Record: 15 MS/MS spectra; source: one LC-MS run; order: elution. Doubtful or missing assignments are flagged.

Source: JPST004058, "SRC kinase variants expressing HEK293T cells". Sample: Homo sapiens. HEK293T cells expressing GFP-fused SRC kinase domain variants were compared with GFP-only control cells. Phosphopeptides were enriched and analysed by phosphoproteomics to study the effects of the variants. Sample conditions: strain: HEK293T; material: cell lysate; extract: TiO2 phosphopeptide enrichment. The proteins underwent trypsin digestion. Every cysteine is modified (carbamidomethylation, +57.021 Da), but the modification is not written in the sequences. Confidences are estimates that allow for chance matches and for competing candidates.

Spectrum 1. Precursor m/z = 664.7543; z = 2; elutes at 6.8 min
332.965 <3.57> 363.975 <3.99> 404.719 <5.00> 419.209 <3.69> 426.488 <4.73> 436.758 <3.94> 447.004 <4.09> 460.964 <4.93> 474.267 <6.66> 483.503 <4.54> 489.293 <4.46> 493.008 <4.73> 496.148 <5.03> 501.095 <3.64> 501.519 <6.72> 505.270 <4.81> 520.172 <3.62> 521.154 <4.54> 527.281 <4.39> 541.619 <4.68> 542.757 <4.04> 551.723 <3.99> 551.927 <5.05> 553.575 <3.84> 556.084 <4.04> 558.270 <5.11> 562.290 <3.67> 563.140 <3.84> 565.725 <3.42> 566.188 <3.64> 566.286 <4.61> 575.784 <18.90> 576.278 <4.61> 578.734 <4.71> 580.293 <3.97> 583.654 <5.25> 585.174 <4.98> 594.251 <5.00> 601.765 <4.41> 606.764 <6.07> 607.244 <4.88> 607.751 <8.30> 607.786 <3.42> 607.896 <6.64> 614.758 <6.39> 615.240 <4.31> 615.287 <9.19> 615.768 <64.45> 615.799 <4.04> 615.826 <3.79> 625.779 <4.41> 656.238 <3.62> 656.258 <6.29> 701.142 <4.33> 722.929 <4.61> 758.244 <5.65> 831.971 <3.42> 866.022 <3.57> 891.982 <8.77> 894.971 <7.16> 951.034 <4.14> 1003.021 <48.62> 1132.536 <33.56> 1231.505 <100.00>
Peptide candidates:
#1 SMAGYYQES(+79.97)GR [less likely]
#2 SMAGYY(+79.97)QESGR [less likely]
#3 S(+79.97)MAGYYQESGR [less likely]
#4 SMAGY(+79.97)YQESGR [less likely]
Localization is not certain.
Observed mass: 1327.494 Da
Ion assignments (best match): [(615.768, "precursor-H3PO4^2+"), (558.270, "y5-H3PO4"), (656.238, "y5")]

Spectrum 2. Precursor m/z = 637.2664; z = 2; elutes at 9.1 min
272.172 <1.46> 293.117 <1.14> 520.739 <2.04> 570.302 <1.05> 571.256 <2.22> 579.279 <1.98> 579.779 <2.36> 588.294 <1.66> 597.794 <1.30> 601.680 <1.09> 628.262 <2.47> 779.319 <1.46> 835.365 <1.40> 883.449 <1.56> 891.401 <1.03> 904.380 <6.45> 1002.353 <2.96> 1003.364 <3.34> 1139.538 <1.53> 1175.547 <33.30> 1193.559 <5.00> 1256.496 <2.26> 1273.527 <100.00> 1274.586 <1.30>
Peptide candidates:
#1 YEEQERS(+79.97)PR [highly likely]
PTMs: phosphorylation on S7
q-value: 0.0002
Species: Homo sapiens
Observed mass: 1272.518 Da
Ion assignments: [(1273.527, "precursor"), (904.380, "b7-H3PO4"), (1003.364, "b7 13C"), (1002.353, "b7"), (628.262, "precursor-H2O^2+"), (883.449, "y7-H3PO4"), (272.172, "y2"), (835.365, "b6"), (293.117, "b2")]

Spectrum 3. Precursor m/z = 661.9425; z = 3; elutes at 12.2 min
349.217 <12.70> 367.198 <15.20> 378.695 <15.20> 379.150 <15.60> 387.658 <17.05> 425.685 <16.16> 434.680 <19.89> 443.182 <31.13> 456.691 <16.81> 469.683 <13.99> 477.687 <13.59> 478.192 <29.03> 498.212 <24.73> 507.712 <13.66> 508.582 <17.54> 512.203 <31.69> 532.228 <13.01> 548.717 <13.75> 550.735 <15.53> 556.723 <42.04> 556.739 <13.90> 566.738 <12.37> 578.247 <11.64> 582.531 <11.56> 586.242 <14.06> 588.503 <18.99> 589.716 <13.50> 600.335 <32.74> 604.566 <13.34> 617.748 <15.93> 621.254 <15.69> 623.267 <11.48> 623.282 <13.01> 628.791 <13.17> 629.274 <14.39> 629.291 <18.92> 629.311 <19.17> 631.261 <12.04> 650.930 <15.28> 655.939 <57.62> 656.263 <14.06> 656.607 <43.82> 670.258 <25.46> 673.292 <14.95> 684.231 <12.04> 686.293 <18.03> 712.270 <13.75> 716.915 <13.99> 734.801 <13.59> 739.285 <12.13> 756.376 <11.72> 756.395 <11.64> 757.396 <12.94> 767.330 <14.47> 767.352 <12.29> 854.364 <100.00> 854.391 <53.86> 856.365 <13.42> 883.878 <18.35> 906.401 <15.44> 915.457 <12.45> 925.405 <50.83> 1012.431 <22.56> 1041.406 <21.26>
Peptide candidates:
#1 THCVGDSQSSASS(+79.97)PPATSK [highly likely]
PTMs: phosphorylation on S13
Species: Homo sapiens
Observed mass: 1982.806 Da
Ion assignments: [(854.364, "y8"), (655.939, "precursor-H2O^3+"), (925.405, "y9"), (556.723, "b11-H2O^2+"), (600.335, "y6"), (443.182, "b8^2+"), (670.258, "b6"), (498.212, "b4"), (1012.431, "y10"), (1041.406, "b10-H2O"), (629.291, "precursor-H3PO4^3+"), (379.150, "b7^2+"), (367.198, "internal PPAT"), (378.695, "y8-H3PO4^2+"), (767.330, "y7"), (656.263, "precursor-NH3^3+"), (477.687, "b9-H2O^2+"), (734.801, "y15-H2O^2+"), (739.285, "b7-H2O"), (684.231, "b13-NH3^2+"), (756.395, "y8-H3PO4")]

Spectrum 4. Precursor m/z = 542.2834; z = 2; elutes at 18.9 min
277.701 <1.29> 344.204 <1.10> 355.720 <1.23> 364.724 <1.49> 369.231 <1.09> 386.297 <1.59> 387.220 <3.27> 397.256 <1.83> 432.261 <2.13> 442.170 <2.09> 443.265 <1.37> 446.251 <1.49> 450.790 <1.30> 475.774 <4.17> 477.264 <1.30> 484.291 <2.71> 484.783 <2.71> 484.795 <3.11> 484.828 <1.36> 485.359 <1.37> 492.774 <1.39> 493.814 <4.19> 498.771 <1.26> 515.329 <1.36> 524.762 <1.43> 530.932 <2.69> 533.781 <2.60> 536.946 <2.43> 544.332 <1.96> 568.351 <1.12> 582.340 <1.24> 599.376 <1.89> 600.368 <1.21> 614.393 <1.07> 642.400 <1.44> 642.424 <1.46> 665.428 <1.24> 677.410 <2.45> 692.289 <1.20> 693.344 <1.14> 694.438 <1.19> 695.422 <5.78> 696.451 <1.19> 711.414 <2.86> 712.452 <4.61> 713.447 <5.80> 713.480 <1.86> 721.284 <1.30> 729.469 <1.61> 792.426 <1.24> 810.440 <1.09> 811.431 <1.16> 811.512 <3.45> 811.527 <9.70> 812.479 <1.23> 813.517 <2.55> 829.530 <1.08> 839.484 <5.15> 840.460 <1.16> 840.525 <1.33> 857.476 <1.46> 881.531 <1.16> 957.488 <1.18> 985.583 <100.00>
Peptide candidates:
#1 SSVLRVS(+79.97)QK [highly likely]
PTMs: phosphorylation on S7
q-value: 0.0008
Species: Homo sapiens
Observed mass: 1082.552 Da
Ion assignments: [(839.484, "b8-H3PO4"), (712.452, "y6-H3PO4"), (811.512, "y7-H3PO4"), (387.220, "b4"), (711.414, "b7-H3PO4"), (442.170, "y3"), (446.251, "y7-H2O^2+"), (642.400, "b6"), (443.265, "y4-H3PO4"), (498.771, "y8^2+"), (792.426, "y6-H2O")]

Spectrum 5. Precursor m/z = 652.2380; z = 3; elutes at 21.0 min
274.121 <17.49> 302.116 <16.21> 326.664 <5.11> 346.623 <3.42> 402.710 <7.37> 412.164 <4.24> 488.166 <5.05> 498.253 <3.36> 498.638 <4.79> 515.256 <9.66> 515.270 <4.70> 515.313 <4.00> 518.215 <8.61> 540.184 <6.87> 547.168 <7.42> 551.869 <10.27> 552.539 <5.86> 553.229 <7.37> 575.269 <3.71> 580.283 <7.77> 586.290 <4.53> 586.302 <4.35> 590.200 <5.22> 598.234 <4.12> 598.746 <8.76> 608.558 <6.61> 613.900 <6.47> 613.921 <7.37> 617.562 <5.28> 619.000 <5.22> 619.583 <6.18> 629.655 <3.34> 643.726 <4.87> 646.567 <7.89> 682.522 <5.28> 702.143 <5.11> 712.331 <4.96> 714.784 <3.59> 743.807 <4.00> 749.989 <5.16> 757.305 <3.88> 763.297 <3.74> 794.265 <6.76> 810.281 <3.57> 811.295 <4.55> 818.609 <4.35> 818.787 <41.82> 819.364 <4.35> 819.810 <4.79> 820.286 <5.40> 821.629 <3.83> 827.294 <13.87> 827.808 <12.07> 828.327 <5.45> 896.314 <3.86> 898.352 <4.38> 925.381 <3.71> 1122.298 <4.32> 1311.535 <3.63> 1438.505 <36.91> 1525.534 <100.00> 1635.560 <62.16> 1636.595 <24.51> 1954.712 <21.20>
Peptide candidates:
#1 DWQSY(+79.97)YY(+79.97)HHPQDR [about even]
#2 DWQSY(+79.97)Y(+79.97)YHHPQDR [less likely]
#3 DWQSYY(+79.97)Y(+79.97)HHPQDR [less likely]
Localization is not certain.
Species: Homo sapiens
Observed mass: 1953.692 Da
Ion assignments (best match): [(1525.534, "y10"), (1635.560, "y11-H2O"), (818.787, "y11-NH3^2+"), (1438.505, "y9"), (1954.712, "precursor"), (274.121, "a2"), (302.116, "b2"), (827.294, "y11^2+"), (551.869, "y11^3+"), (515.256, "y4"), (646.567, "precursor-NH3^3+"), (613.900, "y12^3+"), (619.583, "precursor-H3PO4^3+"), (326.664, "y5^2+"), (412.164, "b3-H2O"), (598.234, "y8^2+")]

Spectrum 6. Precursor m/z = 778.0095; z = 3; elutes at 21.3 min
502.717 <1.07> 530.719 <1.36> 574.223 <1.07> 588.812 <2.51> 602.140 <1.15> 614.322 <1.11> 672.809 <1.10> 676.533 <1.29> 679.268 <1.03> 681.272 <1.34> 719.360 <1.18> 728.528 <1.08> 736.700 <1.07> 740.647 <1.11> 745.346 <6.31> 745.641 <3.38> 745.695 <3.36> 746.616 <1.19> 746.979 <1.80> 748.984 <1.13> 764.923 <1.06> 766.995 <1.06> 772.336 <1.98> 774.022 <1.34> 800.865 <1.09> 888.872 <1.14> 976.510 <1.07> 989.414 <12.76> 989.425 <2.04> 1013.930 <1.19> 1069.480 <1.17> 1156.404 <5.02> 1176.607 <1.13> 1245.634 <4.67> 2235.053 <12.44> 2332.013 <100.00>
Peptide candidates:
#1 GHLSRPEAQSLS(+79.97)PY(+79.97)TTSANR [about even]
#2 GHLSRPEAQSLS(+79.97)PYTTS(+79.97)ANR [less likely]
Localization is not certain.
Observed mass: 2331.007 Da
Ion assignments (best match): [(2332.013, "precursor"), (989.414, "y8"), (745.346, "precursor-H3PO4^3+"), (1156.404, "y9"), (1245.634, "b12-H3PO4"), (588.812, "b11^2+"), (772.336, "precursor-NH3^3+"), (1013.930, "b18-NH3^2+"), (1069.480, "y18^2+"), (1176.607, "b11"), (976.510, "b9")]

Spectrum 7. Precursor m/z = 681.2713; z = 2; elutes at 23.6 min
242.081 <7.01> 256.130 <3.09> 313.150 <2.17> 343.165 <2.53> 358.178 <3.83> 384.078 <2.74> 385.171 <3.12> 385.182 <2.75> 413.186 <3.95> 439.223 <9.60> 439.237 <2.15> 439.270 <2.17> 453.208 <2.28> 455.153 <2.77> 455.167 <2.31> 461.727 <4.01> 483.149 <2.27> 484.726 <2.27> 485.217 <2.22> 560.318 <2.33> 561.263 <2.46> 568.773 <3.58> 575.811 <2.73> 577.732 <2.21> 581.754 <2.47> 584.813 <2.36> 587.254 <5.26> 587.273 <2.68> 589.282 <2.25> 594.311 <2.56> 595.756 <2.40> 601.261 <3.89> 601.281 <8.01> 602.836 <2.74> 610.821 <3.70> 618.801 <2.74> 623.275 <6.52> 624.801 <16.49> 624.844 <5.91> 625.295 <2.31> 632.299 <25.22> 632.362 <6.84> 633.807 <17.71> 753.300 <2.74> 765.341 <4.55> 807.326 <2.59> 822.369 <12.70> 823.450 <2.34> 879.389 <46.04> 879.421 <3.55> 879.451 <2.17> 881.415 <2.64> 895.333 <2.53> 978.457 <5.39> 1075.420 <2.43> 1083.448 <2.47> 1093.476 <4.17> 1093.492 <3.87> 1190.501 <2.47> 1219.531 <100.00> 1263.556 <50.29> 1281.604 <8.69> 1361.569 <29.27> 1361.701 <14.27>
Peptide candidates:
#1 TS(+79.97)DVGGYYYEK [highly likely]
#2 T(+79.97)SDVGGYYYEK [less likely]
Localization is not certain.
PTMs: phosphorylation on S2
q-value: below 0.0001
Species: Homo sapiens
Observed mass: 1360.528 Da
Ion assignments (best match): [(879.389, "y7"), (822.369, "y6"), (439.223, "y3"), (978.457, "y8"), (765.341, "y5"), (1093.476, "y9"), (385.171, "b4-H3PO4"), (455.153, "a4"), (384.078, "b3"), (581.754, "y10-H3PO4^2+"), (483.149, "b4")]

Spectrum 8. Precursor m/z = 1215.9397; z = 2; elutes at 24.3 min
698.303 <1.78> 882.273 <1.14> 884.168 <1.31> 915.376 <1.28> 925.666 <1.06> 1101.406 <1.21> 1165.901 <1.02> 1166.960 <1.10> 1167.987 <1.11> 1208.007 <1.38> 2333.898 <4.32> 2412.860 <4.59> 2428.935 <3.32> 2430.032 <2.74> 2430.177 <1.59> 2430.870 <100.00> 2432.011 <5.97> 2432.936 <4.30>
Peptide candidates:
#1 ETWDTAEEDSGTDS(+79.97)EYDESGK [less likely]
#2 ETWDTAEEDS(+79.97)GTDSEYDESGK [less likely]
#3 ETWDTAEEDSGT(+79.97)DSEYDESGK [less likely]
Localization is not certain.
Observed mass: 2429.865 Da
Ion assignments (best match): [(2430.870, "precursor"), (698.303, "y6"), (1166.960, "precursor-H3PO4^2+")]

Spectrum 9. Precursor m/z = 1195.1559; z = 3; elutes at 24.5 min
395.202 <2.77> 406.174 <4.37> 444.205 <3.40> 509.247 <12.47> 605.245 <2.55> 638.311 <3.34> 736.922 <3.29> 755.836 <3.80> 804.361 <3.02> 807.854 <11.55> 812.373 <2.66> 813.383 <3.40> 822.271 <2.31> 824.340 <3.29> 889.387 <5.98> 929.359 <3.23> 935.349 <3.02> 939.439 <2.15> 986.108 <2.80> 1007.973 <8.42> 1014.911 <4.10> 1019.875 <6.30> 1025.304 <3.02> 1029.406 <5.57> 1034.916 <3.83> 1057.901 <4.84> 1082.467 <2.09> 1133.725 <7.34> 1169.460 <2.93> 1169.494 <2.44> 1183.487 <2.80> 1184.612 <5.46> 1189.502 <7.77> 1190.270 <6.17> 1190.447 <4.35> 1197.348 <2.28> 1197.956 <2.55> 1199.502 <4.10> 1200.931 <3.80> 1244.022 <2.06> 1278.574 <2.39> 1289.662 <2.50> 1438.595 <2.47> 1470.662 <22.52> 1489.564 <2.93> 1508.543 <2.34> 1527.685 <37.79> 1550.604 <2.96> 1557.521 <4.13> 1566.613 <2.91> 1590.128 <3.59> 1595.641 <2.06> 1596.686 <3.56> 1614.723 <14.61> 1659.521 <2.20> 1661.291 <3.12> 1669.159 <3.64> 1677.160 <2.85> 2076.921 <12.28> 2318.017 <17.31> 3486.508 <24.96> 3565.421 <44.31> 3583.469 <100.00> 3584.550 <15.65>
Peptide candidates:
#1 QGGYSQSNY(+79.97)NSPGSGQNYSGPPSSYQSSQGGYGR [about even]
#2 QGGYSQSNYNS(+79.97)PGSGQNYSGPPSSYQSSQGGYGR [less likely]
#3 QGGYS(+79.97)QSNYNSPGSGQNYSGPPSSYQSSQGGYGR [less likely]
#4 QGGYSQS(+79.97)NYNSPGSGQNYSGPPSSYQSSQGGYGR [less likely]
Localization is not certain.
Species: Homo sapiens
Observed mass: 3582.446 Da
Ion assignments (best match): [(3583.469, "precursor"), (1527.685, "y15"), (1470.662, "y14"), (2318.017, "y23"), (1614.723, "y16"), (509.247, "y5"), (2076.921, "y20"), (807.854, "y16^2+"), (1189.502, "y11"), (889.387, "y17^2+"), (406.174, "b4"), (755.836, "y15-NH3^2+"), (1596.686, "y16-H2O"), (1489.564, "b14-H2O"), (395.202, "y3"), (1438.595, "y27^2+"), (939.439, "y9"), (1082.467, "y21^2+")]

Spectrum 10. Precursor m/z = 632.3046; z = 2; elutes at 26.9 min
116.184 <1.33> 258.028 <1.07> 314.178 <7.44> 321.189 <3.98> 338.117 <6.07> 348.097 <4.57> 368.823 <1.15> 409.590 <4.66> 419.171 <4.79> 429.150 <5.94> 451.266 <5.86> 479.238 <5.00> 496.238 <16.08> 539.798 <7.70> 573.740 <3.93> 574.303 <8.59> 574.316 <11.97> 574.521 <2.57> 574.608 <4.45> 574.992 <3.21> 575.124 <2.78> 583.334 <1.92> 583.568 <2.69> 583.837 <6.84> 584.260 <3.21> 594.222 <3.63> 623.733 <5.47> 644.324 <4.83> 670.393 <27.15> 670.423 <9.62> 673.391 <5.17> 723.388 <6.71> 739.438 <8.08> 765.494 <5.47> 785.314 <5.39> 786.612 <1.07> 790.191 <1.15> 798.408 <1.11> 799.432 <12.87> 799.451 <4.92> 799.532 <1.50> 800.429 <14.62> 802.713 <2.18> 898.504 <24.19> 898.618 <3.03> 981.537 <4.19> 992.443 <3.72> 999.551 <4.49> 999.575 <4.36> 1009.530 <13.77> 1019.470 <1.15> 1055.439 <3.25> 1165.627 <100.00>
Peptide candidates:
#1 S(+79.97)PTVEPSTLPR [almost certain]
PTMs: phosphorylation on S1
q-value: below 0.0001
Species: Homo sapiens
Observed mass: 1262.595 Da
Ion assignments: [(670.393, "y6"), (898.504, "y8"), (496.238, "b5-H3PO4"), (799.432, "y7"), (539.798, "y10-H2O^2+"), (338.117, "a3"), (348.097, "b3-H2O"), (999.551, "y9"), (981.537, "y9-H2O"), (992.443, "b9"), (594.222, "b5")]

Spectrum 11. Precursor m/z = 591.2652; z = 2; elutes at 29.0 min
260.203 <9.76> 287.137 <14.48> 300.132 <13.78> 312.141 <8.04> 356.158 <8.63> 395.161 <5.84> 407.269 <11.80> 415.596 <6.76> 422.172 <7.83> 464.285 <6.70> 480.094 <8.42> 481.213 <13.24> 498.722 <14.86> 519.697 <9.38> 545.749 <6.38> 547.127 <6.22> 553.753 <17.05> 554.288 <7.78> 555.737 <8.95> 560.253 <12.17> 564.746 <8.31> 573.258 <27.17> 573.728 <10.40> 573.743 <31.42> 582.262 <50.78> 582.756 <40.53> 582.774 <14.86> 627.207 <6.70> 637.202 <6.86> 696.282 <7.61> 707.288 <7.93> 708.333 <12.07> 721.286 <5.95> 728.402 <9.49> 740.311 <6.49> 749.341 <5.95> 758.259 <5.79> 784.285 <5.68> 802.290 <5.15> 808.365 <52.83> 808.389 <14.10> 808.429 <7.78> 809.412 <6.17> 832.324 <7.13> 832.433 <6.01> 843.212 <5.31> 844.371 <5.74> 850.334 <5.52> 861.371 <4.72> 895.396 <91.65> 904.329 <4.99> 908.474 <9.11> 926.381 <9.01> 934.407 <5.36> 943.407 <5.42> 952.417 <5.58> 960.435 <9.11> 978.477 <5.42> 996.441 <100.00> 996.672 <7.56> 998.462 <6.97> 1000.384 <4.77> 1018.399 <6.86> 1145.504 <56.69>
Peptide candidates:
#1 GQTSTY(+79.97)GFLK [highly likely]
PTMs: phosphorylation on Y6
Species: Homo sapiens
Observed mass: 1180.516 Da
Ion assignments: [(996.441, "y8"), (895.396, "y7"), (808.365, "y6"), (582.262, "precursor-H2O^2+"), (582.756, "precursor-NH3^2+"), (553.753, "y9-H2O^2+"), (498.722, "y8^2+"), (287.137, "b3"), (407.269, "y3"), (356.158, "b4-H2O"), (1018.399, "b9-NH3"), (464.285, "y4"), (904.329, "b8-H2O")]

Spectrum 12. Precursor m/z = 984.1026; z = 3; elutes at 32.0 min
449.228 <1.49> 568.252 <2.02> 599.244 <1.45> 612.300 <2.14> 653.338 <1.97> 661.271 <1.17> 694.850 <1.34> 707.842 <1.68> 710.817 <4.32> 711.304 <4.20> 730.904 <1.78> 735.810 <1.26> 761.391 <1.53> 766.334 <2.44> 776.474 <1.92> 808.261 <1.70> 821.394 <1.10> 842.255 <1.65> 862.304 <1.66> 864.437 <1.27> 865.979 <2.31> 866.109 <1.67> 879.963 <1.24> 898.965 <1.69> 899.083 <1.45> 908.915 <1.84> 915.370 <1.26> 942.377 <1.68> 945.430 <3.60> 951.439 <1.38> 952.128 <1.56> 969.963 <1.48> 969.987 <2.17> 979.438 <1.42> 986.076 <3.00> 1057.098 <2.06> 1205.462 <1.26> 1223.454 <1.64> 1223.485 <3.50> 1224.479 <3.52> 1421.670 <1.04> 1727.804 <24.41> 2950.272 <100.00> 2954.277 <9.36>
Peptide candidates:
#1 ERECSPSS(+79.97)PLPPLPEDEEGSEVTNSK [less likely]
#2 ERECS(+79.97)PSSPLPPLPEDEEGSEVTNSK [less likely]
#3 ERECSPS(+79.97)SPLPPLPEDEEGSEVTNSK [less likely]
Localization is not certain.
Observed mass: 2949.286 Da
Ion assignments (best match): [(2950.272, "precursor"), (1727.804, "y16"), (710.817, "y13^2+"), (1224.479, "b10 13C"), (1223.485, "b10"), (449.228, "y4"), (951.439, "precursor-H3PO4^3+"), (915.370, "b8-H3PO4"), (1205.462, "b10-H2O"), (821.394, "y8")]

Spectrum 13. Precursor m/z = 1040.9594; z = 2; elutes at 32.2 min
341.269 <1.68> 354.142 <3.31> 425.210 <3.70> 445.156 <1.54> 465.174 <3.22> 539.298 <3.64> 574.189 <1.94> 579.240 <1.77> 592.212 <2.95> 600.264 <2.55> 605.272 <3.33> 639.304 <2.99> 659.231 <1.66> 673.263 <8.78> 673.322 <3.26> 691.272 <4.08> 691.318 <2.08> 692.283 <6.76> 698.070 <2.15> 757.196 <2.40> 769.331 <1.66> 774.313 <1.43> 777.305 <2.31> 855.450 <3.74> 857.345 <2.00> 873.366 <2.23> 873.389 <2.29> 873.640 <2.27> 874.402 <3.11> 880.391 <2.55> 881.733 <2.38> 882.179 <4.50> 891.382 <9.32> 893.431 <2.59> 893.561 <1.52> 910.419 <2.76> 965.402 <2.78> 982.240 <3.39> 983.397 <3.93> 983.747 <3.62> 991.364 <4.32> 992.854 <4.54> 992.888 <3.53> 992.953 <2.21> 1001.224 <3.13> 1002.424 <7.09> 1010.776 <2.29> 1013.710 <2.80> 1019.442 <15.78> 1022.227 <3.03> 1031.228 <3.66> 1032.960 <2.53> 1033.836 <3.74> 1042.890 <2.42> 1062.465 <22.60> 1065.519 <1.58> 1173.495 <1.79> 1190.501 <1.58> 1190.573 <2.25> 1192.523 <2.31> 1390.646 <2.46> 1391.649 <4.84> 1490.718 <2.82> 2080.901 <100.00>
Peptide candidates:
#1 CTNSEVTVQPSPY(+79.97)LSYR [about even]
#2 CTNSEVTVQPS(+79.97)PYLSYR [less likely]
#3 CTNSEVTVQPSPYLSY(+79.97)R [less likely]
Localization is not certain.
Species: Homo sapiens
Observed mass: 2079.904 Da
Ion assignments (best match): [(2080.901, "precursor"), (1062.465, "y8"), (1019.442, "b9"), (891.382, "b8"), (673.263, "b6-H2O"), (1002.424, "b9-NH3"), (691.272, "b6"), (425.210, "y3"), (592.212, "b5"), (965.402, "y7"), (910.419, "y15^2+"), (1390.646, "y11"), (873.366, "b8-H2O"), (574.189, "b5-H2O"), (1173.495, "y9-NH3"), (1190.501, "y9"), (445.156, "b4-H2O"), (774.313, "b7-H2O")]

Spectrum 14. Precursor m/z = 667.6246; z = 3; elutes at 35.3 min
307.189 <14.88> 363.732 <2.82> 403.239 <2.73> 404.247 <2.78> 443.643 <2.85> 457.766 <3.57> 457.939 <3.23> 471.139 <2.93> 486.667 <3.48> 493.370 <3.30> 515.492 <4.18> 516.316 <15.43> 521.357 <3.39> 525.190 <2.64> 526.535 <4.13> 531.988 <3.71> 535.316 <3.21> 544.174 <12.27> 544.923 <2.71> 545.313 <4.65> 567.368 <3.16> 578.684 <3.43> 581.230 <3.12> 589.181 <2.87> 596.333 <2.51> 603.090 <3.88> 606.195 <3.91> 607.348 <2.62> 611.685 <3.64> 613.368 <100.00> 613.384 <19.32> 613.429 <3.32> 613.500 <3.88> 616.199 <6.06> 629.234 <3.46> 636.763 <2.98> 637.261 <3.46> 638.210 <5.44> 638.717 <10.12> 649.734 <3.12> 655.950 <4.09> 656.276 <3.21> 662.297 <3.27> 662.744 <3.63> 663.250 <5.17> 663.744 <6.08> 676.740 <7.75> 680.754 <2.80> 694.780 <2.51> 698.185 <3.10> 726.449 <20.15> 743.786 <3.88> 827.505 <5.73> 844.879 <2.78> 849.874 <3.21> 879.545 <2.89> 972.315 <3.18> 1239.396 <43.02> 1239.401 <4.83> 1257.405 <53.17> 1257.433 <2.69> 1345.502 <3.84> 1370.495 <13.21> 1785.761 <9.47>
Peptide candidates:
#1 SQSSHSY(+79.97)DDSTLPLIDR [highly likely]
PTMs: phosphorylation on Y7
Species: Homo sapiens
Observed mass: 1999.852 Da
Ion assignments: [(613.368, "y5"), (1257.405, "b11-H2O"), (726.449, "y6"), (516.316, "y4"), (307.189, "y5^2+"), (1370.495, "b12-H2O"), (544.174, "b9^2+"), (1785.761, "y15"), (827.505, "y7"), (638.210, "b11^2+"), (457.766, "y8^2+"), (486.667, "b8^2+"), (578.684, "b10-H2O^2+"), (849.874, "y14^2+"), (972.315, "b8"), (363.732, "y6^2+"), (596.333, "y5-NH3")]

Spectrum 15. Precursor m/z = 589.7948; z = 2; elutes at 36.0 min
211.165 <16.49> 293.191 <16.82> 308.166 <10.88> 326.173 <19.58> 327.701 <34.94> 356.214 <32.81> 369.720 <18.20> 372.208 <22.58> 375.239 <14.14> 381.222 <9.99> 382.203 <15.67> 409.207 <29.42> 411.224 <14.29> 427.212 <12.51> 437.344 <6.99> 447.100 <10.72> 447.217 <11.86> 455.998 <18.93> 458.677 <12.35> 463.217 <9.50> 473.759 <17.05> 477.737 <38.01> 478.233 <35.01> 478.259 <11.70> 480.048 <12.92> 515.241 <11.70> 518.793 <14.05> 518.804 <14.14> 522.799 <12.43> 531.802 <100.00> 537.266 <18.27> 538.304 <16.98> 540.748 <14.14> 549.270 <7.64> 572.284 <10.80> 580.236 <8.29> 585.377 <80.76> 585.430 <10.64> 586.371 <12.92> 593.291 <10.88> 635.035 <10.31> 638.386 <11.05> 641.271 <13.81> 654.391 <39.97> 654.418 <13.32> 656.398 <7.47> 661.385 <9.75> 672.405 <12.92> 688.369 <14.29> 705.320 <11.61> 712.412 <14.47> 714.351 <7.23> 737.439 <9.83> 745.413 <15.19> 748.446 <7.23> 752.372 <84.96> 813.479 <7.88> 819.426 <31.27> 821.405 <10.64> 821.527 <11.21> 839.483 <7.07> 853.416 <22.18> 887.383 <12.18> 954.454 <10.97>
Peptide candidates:
#1 (-17.03)-QITTS(+79.97)PITVR [almost certain]
PTMs: cyclisation to pyroglutamate on the N-terminus and phosphorylation on S5
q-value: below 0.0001
Species: Homo sapiens
Observed mass: 1177.575 Da
Ion assignments: [(752.372, "y6"), (585.377, "y5"), (654.391, "y6-H3PO4"), (477.737, "y8^2+"), (327.701, "y6-H3PO4^2+"), (409.207, "b4-H2O"), (853.416, "y7"), (326.173, "b3"), (293.191, "y5^2+"), (375.239, "y3"), (427.212, "b4"), (887.383, "b8-H2O"), (954.454, "y8"), (308.166, "b3-H2O"), (593.291, "b6-H3PO4")]